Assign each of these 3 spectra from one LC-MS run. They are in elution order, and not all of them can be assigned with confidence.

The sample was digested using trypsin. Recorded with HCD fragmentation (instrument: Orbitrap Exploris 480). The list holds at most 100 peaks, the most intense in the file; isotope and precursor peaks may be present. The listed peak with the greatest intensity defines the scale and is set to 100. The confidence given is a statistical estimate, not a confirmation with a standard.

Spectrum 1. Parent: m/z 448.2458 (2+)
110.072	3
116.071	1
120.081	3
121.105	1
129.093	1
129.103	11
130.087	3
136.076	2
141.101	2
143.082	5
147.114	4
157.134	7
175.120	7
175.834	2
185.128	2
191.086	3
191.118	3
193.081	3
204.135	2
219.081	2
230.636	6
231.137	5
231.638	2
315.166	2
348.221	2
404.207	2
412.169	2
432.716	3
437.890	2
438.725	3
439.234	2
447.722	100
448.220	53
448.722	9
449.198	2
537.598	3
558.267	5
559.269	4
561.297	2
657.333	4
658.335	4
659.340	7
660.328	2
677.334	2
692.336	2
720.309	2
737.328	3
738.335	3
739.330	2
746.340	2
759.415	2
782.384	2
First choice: no peptide assigned
Neutral mass: 894.477 Da

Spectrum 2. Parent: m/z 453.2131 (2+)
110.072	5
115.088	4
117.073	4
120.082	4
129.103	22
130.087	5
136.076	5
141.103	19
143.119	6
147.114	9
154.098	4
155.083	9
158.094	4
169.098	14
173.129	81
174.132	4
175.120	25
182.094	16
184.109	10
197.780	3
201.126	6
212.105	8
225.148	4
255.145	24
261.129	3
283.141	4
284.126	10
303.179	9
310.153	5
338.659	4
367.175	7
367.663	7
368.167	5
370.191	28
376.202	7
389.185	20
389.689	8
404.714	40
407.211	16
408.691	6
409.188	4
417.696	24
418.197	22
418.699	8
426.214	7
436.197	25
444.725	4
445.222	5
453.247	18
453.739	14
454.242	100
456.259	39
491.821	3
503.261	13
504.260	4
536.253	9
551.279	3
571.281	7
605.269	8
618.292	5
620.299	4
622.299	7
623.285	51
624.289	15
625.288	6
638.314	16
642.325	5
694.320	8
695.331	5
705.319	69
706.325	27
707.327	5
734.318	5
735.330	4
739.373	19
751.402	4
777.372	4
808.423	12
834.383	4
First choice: no confident match
Neutral mass: 904.412 Da

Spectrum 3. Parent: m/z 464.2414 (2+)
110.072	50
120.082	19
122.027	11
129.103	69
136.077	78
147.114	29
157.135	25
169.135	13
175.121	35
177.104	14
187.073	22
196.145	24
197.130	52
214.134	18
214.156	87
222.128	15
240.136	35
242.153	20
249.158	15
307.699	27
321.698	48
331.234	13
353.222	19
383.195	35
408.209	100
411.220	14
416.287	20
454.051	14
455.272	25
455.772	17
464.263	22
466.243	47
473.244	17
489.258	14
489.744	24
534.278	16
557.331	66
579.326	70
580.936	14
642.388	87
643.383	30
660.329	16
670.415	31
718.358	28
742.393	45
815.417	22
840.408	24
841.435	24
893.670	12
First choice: none found
Neutral mass: 926.468 Da